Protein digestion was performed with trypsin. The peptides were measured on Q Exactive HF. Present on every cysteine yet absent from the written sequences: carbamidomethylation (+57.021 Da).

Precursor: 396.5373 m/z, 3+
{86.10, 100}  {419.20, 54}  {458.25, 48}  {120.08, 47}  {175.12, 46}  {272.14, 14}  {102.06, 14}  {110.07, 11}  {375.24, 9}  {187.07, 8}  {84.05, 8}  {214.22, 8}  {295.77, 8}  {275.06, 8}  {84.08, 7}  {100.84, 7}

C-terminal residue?
R, that is, arginine.

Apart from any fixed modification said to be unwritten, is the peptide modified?
No, none.

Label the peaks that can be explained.
175.12 y1 +R, 458.25 y3 +PW, 272.14 b2 +DR, 419.20 b3 +F, 120.08 Imm-F

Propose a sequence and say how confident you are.
DRFPVDPWR - confident, 98%